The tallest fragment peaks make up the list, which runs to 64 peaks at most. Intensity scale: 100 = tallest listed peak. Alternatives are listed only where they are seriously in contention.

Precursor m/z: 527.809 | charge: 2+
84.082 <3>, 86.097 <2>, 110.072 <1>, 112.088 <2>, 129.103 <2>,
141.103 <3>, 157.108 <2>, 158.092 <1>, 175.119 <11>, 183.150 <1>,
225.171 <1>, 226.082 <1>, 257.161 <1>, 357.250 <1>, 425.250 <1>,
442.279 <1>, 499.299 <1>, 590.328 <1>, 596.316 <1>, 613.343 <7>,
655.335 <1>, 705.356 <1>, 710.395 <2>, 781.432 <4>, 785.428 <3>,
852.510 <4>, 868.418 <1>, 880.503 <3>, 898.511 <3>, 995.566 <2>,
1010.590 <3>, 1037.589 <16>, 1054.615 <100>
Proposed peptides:
1. RITQNPAVR	0.99
Monoisotopic mass: 1053.6043 Da
Explained intensity: 79%
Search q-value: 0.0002
Protein match: YtxH domain-containing protein (SRIMR7_27935, A0ABY3Z762)
Protein positions: 35-43
Precursor neutral mass: 1053.603 Da
Stretches of unproven order: T3-Q4
Fragment ions:
* 86.097 = imm(L/I)
* 112.088 = imm(R-NH3)
* 157.108 = y1-H2O
* 158.092 = y1-NH3
* 175.119 = y1
* 257.161 = y2-NH3
* 425.250 = y4-NH3
* 442.279 = y4
* 499.299 = b4
* 596.316 = b5-NH3
* 613.343 = b5
* 710.395 = b6
* 781.432 = b7
* 785.428 = y7
* 852.510 = a8
* 880.503 = b8
* 898.511 = y8
* 1054.615 = prec

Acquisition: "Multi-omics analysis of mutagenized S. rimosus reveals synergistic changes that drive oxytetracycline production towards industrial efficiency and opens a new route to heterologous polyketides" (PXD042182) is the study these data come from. The specimen is from Streptomyces rimosus subsp. rimosus. Conditions of this sample: material: cells. Cleaved with trypsin. Spectra from Q Exactive HF. Peaks come from MaxQuant's processed lists, in which most multiply charged fragments are given as 1+.